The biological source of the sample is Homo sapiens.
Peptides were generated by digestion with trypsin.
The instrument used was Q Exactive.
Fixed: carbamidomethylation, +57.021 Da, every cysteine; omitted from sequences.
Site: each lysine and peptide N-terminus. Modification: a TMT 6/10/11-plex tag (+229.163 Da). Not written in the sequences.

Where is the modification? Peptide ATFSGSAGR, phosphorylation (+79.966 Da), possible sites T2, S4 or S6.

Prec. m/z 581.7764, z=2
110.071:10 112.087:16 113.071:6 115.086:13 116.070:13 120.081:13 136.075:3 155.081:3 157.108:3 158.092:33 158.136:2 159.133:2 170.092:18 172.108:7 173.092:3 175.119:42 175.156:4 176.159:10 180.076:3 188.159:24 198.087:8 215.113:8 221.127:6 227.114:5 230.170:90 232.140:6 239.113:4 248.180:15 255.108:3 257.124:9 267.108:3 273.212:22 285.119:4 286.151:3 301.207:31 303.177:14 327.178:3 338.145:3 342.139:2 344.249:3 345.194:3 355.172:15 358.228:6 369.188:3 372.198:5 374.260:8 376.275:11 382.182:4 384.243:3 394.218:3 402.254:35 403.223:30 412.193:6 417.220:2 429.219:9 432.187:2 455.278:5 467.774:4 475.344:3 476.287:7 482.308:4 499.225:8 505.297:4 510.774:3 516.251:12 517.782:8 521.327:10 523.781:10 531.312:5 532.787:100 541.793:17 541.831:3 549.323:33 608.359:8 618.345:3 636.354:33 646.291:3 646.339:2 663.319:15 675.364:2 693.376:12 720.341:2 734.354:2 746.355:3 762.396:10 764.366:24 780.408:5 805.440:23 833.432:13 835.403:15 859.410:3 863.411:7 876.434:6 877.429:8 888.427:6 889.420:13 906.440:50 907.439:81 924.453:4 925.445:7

The modified site is S6, giving ATFSGS[Phospho]AGR. S6, not S4, is consistent with b4+ at 636.354 and b5+ at 693.376. b2+ at 402.254, b3+ at 549.323 and b4+ at 636.354 can be matched with the modification on S6, but not with it on T2.

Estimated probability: 0.99
Fragment assignments: 532.787 (prec-H3PO4++); 230.170 (tag ion); 175.119 (y1+); 402.254 (b2+); 549.323 (b3+); 158.092 (y1-NH3+); 636.354 (b4+); 301.207 (b1+); 764.366 (y8-H3PO4+); 273.212 (a1+); 112.087 (imm. R-NH3); 663.319 (y7-H3PO4+); 303.177 (y3+); 833.432 (b7-H3PO4+); 120.081 (imm. F); 693.376 (b5+); 516.251 (y6-H3PO4+); 521.327 (a3+); 762.396 (b6-H3PO4+); 429.219 (y5-H3PO4+); 374.260 (a2+); 215.113 (y2-NH3+); 608.359 (a4+); 232.140 (y2+); 372.198 (y4-H3PO4+); 531.312 (b3-H2O+); 157.108 (y1-H2O+); 618.345 (b4-H2O+); 286.151 (y3-NH3+); 384.243 (b2-H2O+); 675.364 (b5-H2O+)